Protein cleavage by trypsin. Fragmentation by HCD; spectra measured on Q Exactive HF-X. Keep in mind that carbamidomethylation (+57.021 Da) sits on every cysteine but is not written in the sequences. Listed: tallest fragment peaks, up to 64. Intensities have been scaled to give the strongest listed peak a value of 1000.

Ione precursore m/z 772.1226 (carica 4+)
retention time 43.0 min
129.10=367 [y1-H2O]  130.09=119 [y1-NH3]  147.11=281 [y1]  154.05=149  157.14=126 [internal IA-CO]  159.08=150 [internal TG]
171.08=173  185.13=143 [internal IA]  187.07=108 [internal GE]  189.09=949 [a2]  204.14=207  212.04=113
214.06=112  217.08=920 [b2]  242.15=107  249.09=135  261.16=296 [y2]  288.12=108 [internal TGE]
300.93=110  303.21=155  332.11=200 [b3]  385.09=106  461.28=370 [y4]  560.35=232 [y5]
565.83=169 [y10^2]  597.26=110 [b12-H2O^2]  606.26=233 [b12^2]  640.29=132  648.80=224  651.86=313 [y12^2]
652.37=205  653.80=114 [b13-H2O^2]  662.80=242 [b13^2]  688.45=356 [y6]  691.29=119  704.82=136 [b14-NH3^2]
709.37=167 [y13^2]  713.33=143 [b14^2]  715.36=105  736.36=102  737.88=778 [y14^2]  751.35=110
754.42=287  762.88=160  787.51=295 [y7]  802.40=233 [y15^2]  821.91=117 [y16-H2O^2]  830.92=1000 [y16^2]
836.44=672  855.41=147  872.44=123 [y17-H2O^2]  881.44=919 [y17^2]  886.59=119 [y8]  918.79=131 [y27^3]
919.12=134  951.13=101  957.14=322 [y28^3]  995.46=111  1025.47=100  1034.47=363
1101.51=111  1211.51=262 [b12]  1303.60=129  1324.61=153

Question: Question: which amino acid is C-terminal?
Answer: Lysine, i.e. K.

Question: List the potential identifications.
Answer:
#1 SEDGSIAHQGDNLTGEGDGDDEVVKVSLNK | very strong, 99%